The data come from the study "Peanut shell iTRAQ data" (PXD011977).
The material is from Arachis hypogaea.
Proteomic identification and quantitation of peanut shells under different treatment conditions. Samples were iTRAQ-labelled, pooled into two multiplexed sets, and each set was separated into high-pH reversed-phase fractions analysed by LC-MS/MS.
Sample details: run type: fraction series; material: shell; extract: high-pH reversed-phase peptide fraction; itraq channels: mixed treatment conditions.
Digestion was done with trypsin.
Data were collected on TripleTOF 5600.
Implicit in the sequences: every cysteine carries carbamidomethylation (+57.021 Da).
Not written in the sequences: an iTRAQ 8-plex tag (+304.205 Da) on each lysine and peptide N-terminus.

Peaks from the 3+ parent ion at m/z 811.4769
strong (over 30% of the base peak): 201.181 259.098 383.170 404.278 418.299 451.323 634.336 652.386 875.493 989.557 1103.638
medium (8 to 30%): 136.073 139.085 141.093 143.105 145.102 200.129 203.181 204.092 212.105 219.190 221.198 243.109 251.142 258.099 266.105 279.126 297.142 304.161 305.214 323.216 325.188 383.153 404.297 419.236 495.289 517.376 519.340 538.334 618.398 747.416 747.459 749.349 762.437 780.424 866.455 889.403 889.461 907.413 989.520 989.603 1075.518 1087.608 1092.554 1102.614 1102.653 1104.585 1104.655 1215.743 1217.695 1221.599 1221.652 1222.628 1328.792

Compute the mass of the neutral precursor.
The calculation (m/z − 1.00728) × 3 returns 2431.409 Da.

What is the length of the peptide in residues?
It has 16 residues.

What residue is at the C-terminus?
Lysine, i.e. K.

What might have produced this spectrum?
LTVEQNIIIPNIQNSK (0.99)

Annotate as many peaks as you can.
989.56 = b6 | 418.30 = b1 | 451.32 = y1 | 652.39 = y3 | 1215.74 = b8 | 762.44 = y4-H2O | 1102.65 = b7 | 325.19 = IPN internal | 305.21 = intact tag | 747.46 = b4 | 519.34 = b2 | 495.29 = y6-H2O++ | 1087.61 = y7-NH3 | 1328.79 = b9 | 1217.70 = y8

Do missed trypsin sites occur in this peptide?
It has none.